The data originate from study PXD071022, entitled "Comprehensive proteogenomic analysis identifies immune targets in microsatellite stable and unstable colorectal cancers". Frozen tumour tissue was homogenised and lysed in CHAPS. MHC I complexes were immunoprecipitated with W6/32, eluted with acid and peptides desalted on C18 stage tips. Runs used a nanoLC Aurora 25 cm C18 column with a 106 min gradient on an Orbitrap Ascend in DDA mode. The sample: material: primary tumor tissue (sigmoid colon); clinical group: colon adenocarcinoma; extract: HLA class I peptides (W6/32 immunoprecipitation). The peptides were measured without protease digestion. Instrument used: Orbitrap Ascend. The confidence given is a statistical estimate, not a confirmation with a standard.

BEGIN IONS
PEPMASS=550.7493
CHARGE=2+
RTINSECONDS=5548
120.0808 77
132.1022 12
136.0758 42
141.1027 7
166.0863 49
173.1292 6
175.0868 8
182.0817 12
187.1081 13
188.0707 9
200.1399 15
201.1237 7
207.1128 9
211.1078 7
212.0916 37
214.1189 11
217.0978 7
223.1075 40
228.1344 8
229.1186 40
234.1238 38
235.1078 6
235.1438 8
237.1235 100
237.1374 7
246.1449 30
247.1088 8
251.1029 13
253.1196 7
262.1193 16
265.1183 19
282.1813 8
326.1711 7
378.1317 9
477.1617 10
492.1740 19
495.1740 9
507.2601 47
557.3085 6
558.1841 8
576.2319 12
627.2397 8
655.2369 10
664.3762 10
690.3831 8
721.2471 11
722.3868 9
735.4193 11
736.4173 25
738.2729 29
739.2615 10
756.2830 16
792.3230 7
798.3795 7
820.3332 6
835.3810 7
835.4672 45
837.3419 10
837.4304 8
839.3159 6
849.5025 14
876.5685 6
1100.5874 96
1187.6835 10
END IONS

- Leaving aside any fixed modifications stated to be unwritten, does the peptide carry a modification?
  None.

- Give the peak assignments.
  y1 132.1022, y2 246.1449, b2 262.1193, b4 492.1740, b5 655.2369, b6 756.2830, y2-H2O 228.1344, y2-NH3 229.1186, b6-H2O 738.2729, b6-NH3 739.2615, b7-H2O 837.3419, a2 234.1238, a5 627.2397, internal-FDD 378.1317, internal-DDYT 495.1740, immonium F 120.0808, immonium Y 136.0758

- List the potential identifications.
  NFDDYTVNL
Confidence: 99%
Also possible: none
Likely also present: TYIKSPPFF, 2+, precursor 550.30. Ions: y1 166.0863, b2 265.1183, y4 507.2601, b6 690.3831, y6 722.3868, y7 835.4672